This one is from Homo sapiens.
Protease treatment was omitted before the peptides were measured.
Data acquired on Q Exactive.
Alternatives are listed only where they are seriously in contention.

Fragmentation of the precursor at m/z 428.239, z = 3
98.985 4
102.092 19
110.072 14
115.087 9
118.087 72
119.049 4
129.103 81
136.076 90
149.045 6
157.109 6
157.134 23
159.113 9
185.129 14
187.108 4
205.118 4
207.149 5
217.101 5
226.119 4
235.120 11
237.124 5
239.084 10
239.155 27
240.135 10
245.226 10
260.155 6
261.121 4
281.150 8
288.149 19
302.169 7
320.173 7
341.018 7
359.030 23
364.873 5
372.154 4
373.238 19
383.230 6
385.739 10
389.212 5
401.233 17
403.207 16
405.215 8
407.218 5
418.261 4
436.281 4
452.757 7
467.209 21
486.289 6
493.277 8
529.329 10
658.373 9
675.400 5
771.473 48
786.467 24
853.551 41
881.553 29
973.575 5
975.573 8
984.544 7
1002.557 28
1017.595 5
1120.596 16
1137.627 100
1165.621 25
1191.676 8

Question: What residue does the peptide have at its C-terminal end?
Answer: It is valine (V).

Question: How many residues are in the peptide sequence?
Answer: The peptide is 10 residues long.

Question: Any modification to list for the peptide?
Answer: None.

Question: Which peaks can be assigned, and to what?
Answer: y1+ +V = 118.087, y2+ +Y = 281.150, b2+ +RM = 288.149, b3+ +I = 401.233, b4+ +K = 529.329, b5+ +E = 658.373, b6+ +K = 786.467, b8+ +LC = 1002.557, b9+ +Y = 1165.621, b8-H2O+ = 984.544, a2+ = 260.155, a3+ = 373.238, a9+ = 1137.627, imm(Y) = 136.076

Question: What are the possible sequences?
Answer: RMIKEKLCYV
Conf.: almost certain, 99%

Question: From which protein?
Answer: Actin-related protein 2 (ACTR2, P61160), residues 214 to 223.

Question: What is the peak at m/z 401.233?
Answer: m/z 401.233 is labelled b3+, which refers to the first 3 residues (RMI), charge 1+.

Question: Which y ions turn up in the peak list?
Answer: y1 and y2.

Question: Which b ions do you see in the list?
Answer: b2, b3, b4, b5, b6, b8 and b9.